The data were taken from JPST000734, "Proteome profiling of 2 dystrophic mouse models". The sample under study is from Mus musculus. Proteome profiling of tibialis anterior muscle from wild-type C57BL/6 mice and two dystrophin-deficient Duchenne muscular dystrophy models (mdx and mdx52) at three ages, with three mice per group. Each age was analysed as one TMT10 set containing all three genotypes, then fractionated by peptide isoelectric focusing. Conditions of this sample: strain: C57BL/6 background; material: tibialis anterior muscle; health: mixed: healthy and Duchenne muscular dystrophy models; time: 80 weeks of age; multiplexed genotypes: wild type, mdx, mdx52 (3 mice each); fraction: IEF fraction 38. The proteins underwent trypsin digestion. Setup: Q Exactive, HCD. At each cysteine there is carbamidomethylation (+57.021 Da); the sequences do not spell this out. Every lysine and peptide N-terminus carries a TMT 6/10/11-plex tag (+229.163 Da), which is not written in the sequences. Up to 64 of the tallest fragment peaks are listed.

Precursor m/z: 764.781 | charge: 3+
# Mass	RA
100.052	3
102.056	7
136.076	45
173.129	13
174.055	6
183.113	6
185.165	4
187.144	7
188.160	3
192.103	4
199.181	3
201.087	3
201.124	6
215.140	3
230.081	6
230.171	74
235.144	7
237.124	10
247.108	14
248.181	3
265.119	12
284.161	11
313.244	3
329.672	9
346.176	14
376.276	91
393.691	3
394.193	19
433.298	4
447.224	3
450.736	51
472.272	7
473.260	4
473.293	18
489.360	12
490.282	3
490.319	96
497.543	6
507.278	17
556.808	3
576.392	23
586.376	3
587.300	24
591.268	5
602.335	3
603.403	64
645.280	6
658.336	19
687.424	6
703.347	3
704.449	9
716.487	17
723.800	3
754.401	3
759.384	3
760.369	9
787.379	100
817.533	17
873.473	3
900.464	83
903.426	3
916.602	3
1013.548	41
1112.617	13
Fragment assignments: 376.28 is y1 +K; 490.32 is y2 +N; 603.40 is y3 +I; 716.49 is y4 +L; 817.53 is y5 +T; 916.60 is y6 +V; 472.27 is b3 +NGA; 587.30 is b4 +D; 658.34 is b5 +A; 787.38 is b6 +E; 900.46 is b7 +L; 1013.55 is b8 +L; 1112.62 is b9 +V; 473.29 is y2-NH3; 586.38 is y3-NH3; 759.38 is a6; 173.13 is internal TV-CO; 183.11 is internal TV-H2O; 187.14 is internal TL-CO; 201.09 is internal AE; 201.12 is internal TV; 215.14 is internal TL; 237.12 is internal YT-CO; 247.11 is internal YT-H2O; 265.12 is internal YT; 102.06 is Imm-E; 136.08 is Imm-Y; 230.17 is cleaved tag
Proposed sequence: NGADAELLVYTVTLINK, 0.99
Modified residues: only the fixed ones
Formula: C98[13C]8H176N22[15N]2O31
Theoretical neutral mass: 2291.3142 Da
Intensity explained: 75%
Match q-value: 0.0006
Source protein: FH1/FH2 domain-containing protein 1 (Fhod1, Q6P9Q4)
Location: 267-283
Measured neutral mass: 2291.321 Da